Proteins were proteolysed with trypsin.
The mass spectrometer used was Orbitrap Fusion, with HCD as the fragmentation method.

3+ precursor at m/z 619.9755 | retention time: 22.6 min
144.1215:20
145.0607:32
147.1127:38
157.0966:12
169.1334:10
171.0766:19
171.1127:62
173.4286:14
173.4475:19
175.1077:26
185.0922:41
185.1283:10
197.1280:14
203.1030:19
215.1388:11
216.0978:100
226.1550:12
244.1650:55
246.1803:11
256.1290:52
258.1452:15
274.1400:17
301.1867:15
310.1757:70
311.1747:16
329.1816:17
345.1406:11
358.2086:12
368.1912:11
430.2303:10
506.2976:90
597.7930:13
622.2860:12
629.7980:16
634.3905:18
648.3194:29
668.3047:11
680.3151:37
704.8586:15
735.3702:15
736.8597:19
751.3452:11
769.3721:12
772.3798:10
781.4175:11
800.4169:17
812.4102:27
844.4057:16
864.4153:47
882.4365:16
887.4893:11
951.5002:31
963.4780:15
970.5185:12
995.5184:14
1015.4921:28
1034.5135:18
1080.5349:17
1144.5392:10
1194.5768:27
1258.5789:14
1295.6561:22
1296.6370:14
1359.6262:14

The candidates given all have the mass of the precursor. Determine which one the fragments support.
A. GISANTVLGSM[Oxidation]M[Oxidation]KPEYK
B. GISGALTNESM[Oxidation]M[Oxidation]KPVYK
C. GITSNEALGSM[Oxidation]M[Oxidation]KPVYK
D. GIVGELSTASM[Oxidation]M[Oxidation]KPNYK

Candidate B. Looking at matched b and y ions, we get 6 for A, 15 for B, 8 for C and 4 for D.

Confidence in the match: 99%
Ion assignments:
- 147.1127: y1
- 171.1127: b2
- 216.0978: internal SGA
- 258.1452: b3
- 310.1757: y2
- 329.1816: internal LTN
- 345.1406: internal TNE
- 368.1912: b5-H2O
- 506.2976: y4
- 597.7930: y10-CH4SO(2+)
- 629.7980: y10(2+)
- 634.3905: y5
- 648.3194: y11-CH4SO(2+)
- 668.3047: b13-NH3(2+)
- 680.3151: y11(2+)
- 704.8586: y12-CH4SO(2+)
- 736.8597: y12(2+)
- 772.3798: y13(2+)
- 812.4102: y15-CH4SO(2+)
- 844.4057: y15(2+)
- 951.5002: y8-CH4SO
- 1015.4921: y8
- 1080.5349: y9-CH4SO
- 1144.5392: y9
- 1194.5768: y10-CH4SO
- 1258.5789: y10
- 1359.6262: y11